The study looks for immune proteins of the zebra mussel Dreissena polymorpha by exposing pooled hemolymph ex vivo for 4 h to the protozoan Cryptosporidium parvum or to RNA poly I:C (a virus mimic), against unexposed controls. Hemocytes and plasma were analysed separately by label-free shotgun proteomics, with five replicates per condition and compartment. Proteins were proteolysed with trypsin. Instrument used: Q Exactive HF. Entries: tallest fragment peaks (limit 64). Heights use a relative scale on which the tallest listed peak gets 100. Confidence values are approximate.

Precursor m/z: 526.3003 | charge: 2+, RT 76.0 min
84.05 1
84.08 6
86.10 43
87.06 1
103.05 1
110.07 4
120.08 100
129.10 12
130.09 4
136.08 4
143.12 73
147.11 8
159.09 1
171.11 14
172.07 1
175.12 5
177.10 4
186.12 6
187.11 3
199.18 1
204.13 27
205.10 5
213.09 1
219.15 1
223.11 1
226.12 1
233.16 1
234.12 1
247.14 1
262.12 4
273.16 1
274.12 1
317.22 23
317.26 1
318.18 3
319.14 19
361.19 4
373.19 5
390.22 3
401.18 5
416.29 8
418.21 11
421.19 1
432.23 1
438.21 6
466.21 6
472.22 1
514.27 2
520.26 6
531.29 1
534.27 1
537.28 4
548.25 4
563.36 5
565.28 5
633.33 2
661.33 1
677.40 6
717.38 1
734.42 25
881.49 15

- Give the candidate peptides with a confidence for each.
  GLFGNFVIGK
P(correct): 0.99

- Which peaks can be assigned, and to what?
  F immonium	120.08
a2	143.12
L/I immonium	86.10
y2	204.13
y7	734.42
y3	317.22
internal FGN	319.14
y8	881.49
b2	171.11
y1-18	129.10
internal GNFV	418.21
y4	416.29
y1	147.11
y6	677.40
internal FGNF	466.21
y2-18	186.12
K-17 immonium	84.08
y5	563.36
internal FG	205.10
internal NFV	361.19
internal FG-28	177.10
internal NF	262.12
y1-17	130.09
y2-17	187.11
b3	318.18
internal GN	172.07
internal NF-28	234.12
internal FV-28	219.15
internal FV	247.14
b5-17	472.22
N immonium	87.06
internal LFGN	432.23
b7-18	717.38